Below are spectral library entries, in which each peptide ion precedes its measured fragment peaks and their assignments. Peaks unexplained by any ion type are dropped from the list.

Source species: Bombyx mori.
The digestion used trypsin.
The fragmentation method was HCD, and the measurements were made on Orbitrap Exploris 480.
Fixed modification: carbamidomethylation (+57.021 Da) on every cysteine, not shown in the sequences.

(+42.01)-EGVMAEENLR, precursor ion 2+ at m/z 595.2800
144.066|7 "a1"
158.092|5 "y1-NH3"
175.119|24 "y1"
201.087|17 "a2"
211.072|36 "b2-H2O"
229.082|75 "b2"
288.205|5 "y2"
300.156|35 "a3"
310.140|11 "b3-H2O"
328.151|30 "b3"
402.249|10 "y3"
531.291|20 "y4"
660.333|45 "y5"
731.370|87 "y6"
862.410|100 "y7"
961.481|11 "y8"
1018.493|4 "y9"
Match confidence: probable

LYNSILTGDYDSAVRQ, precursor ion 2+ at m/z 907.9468
171.113|10 "int(AV)"
184.072|6 "int(NS-H2O)"
197.129|5 "int(LT-H2O)"
201.124|8 "int(SI)"
202.083|19 "int(NS)"
215.140|10 "int(LT)"
249.160|38 "a2"
277.155|34 "b2"
278.114|12 "int(YN)"
297.156|11 "int(NSI-H2O)"
303.177|12 "y2"
315.167|17 "int(NSI)"
347.135|11 "int(YNS-H2O)"
365.146|7 "int(YNS)"
391.198|15 "b3"
428.253|6 "int(NSIL)"
450.236|5 "a4"
460.219|33 "b4-H2O"
478.234|17 "b4"
560.317|35 "y5"
573.308|10 "b5-H2O"
675.345|9 "y6"
686.388|13 "b6-H2O"
838.410|33 "y7"
953.435|11 "y8"
1010.457|56 "y9"
1111.504|79 "y10"
1206.588|6 "y11-H2O"
1224.591|100 "y11"
1337.670|17 "y12"
1424.698|14 "y13"
1538.749|12 "y14"
Match confidence: secure

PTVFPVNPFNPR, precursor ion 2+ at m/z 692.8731
158.093|3 "y1-NH3"
171.113|17 "a2"
175.119|28 "y1"
181.097|44 "b2-H2O"
199.108|31 "b2"
255.147|5 "y2-NH3"
272.174|9 "y2"
280.166|35 "b3-H2O"
298.178|26 "b3"
311.172|6 "int(PVN)"
359.171|3 "int(NPF)"
369.188|3 "y3-NH3"
417.251|12 "a4"
445.252|5 "b4"
470.756|5 "y8++"
544.288|4 "y9++"
613.309|3 "y5-NH3"
630.337|16 "y5"
669.336|3 "int(PVNPFN)"
744.383|13 "y6"
843.447|9 "y7"
923.485|4 "y8-NH3"
940.501|100 "y8"
1070.545|3 "y9-NH3"
1087.576|47 "y9"
1186.641|13 "y10"
1287.691|5 "y11"
Match confidence: secure